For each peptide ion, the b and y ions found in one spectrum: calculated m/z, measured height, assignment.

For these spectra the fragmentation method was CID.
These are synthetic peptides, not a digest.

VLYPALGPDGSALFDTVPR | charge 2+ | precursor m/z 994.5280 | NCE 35
371.240  1 [y3],
376.223  1 [b3],
472.288  3 [y4],
473.276  1 [b4],
544.313  2 [b5],
587.315  3 [y5],
589.296  1 [y11++],
637.822  1 [y12++],
657.397  12 [b6],
666.333  1 [y13++],
714.419  7 [b7],
722.875  1 [y14++],
734.383  3 [y6],
758.394  1 [y15++],
806.920  100 [y16++],
811.471  1 [b8],
847.467  1 [y7],
888.452  37 [y17++],
918.504  3 [y8],
926.498  1 [b9],
944.994  1 [y18++],
983.520  1 [b10],
1005.536  1 [y9],
1062.558  4 [y10],
1070.552  1 [b11],
1141.589  1 [b12],
1177.585  1 [y11],
1254.673  1 [b13],
1274.638  13 [y12],
1331.659  28 [y13],
1401.741  2 [b14],
1444.743  4 [y14],
1515.780  1 [y15],
1516.768  2 [b15],
1612.833  4 [y16],
1617.816  1 [b16],
1716.884  3 [b17],
1775.896  1 [y17],
1813.937  1 [b18]

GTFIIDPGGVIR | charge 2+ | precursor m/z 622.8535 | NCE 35
175.119  1 [y1],
288.203  25 [y2],
299.687  1 [y6++],
306.145  10 [b3],
357.201  1 [y7++],
387.271  1 [y3],
413.743  1 [y8++],
419.229  38 [b4],
444.293  4 [y4],
470.285  3 [y9++],
501.314  2 [y5],
532.313  44 [b5],
543.819  31 [y10++],
598.367  72 [y6],
647.340  28 [b6],
713.394  100 [y7],
744.393  1 [b7],
801.414  3 [b8],
826.478  95 [y8],
858.436  1 [b9],
939.562  19 [y9],
957.504  5 [b10],
1070.588  3 [b11],
1086.631  1 [y10]

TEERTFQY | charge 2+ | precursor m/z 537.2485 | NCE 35
182.081  31 [y1],
231.098  20 [b2],
309.148  1 [b5++],
310.140  16 [y2],
357.682  1 [y5++],
360.140  3 [b3],
382.682  3 [b6++],
422.203  4 [y6++],
446.712  100 [b7++],
457.208  6 [y3],
486.725  4 [y7++],
516.241  17 [b4],
558.256  3 [y4],
617.289  10 [b5],
714.357  8 [y5],
764.357  44 [b6],
843.400  38 [y6],
892.416  67 [b7],
972.442  1 [y7]

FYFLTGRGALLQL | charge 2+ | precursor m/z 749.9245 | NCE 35
260.160  10 [y2],
311.139  5 [b2],
373.245  11 [y3],
414.259  1 [y8++],
443.235  1 [b7++],
458.207  7 [b3],
464.782  1 [y9++],
471.745  1 [b8++],
486.329  7 [y4],
507.264  1 [b9++],
521.324  1 [y10++],
557.366  1 [y5],
563.806  10 [b10++],
571.292  5 [b4],
594.859  5 [y11++],
614.387  5 [y6],
620.348  27 [b11++],
672.339  6 [b5],
676.390  13 [y12++],
684.377  100 [b12++],
729.361  1 [b6],
770.488  2 [y7],
827.510  18 [y8],
885.462  12 [b7],
928.557  17 [y9],
942.483  2 [b8],
1013.520  32 [b9],
1041.641  7 [y10],
1126.604  54 [b10],
1188.710  7 [y11],
1239.688  56 [b11],
1351.773  1 [y12],
1367.747  1 [b12]

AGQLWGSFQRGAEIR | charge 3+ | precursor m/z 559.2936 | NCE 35
175.119  1 [y1],
257.124  10 [b3],
273.156  1 [y5++],
288.203  9 [y2],
351.206  3 [y6++],
370.208  11 [b4],
415.236  2 [y7++],
417.246  1 [y3],
488.770  5 [y8++],
532.286  10 [y9++],
545.304  5 [y5],
556.288  1 [b5],
560.797  1 [y10++],
566.288  1 [b10++],
594.799  1 [b11++],
613.309  2 [b6],
630.318  1 [b12++],
653.836  100 [y11++],
694.839  3 [b13++],
700.341  1 [b7],
701.405  1 [y6],
710.378  46 [y12++],
751.381  1 [b14++],
774.408  4 [y13++],
802.918  2 [y14++],
829.464  1 [y7],
847.410  1 [b8],
975.468  1 [b9],
976.532  1 [y8],
1131.569  1 [b10]

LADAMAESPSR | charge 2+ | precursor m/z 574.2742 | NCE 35
175.119  4 [y1],
185.128  6 [b2],
262.151  2 [y2],
288.143  2 [y5++],
300.155  18 [b3],
359.204  32 [y3],
371.193  23 [b4],
389.182  8 [y7++],
446.236  72 [y4],
482.214  6 [y9++],
502.233  49 [b5],
517.732  8 [y10++],
575.278  1 [y5],
646.315  100 [y6],
702.313  50 [b7],
777.356  44 [y7],
789.345  34 [b8],
848.393  14 [y8],
886.398  2 [b9],
963.420  24 [y9],
973.430  4 [b10],
1034.457  2 [y10]

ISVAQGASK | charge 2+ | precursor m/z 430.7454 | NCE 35
147.113  1 [y1],
201.123  30 [b2],
234.145  4 [y2],
281.153  1 [y6++],
300.192  4 [b3],
305.182  1 [y3],
330.687  12 [y7++],
362.203  12 [y4],
371.229  7 [b4],
374.203  2 [y8++],
490.262  16 [y5],
499.287  3 [b5],
556.309  1 [b6],
561.299  53 [y6],
627.346  3 [b7],
660.367  100 [y7],
714.378  1 [b8],
747.400  32 [y8]

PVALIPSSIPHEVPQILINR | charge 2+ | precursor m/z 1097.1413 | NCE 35
381.250  15 [b4],
402.246  1 [y3],
494.334  19 [b5],
515.330  3 [y4],
591.386  2 [b6],
609.851  1 [y10++],
621.348  1 [b12++],
628.414  1 [y5],
658.378  5 [y11++],
678.419  2 [b7],
714.920  1 [y12++],
719.409  1 [b14++],
756.473  1 [y6],
758.436  1 [y13++],
765.451  6 [b8],
783.438  1 [b15++],
801.952  1 [y14++],
850.478  43 [y15++],
853.525  42 [y7],
878.535  10 [b9],
896.522  1 [b17++],
907.020  10 [y16++],
952.594  15 [y8],
963.562  7 [y17++],
975.587  1 [b10],
999.081  4 [y18++],
1048.615  1 [y19++],
1081.636  4 [y9],
1112.646  2 [b11],
1218.695  2 [y10],
1241.689  11 [b12],
1315.748  100 [y11],
1340.757  28 [b13],
1428.832  6 [y12],
1437.810  1 [b14],
1515.864  4 [y13],
1565.869  1 [b15],
1602.896  3 [y14],
1678.953  2 [b16],
1699.949  86 [y15],
1813.033  3 [y16],
1905.121  2 [b18]

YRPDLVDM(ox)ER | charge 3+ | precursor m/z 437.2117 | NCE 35
175.119  2 [y1],
209.116  1 [b3++],
226.102  1 [y3++],
266.629  1 [b4++],
283.616  21 [y4++],
304.162  5 [y2],
320.172  2 [b2],
323.171  12 [b5++],
333.150  23 [y5++],
372.706  93 [b6++],
389.692  1 [y6++],
417.224  1 [b3],
430.219  9 [b7++],
447.205  1 [y7++],
451.197  7 [y3],
495.732  4 [y8++],
503.737  5 [b8++],
532.251  3 [b4],
566.224  100 [y4],
568.258  7 [b9++],
573.782  1 [y9++],
645.336  48 [b5],
665.292  8 [y5],
744.404  8 [b6],
859.431  1 [b7]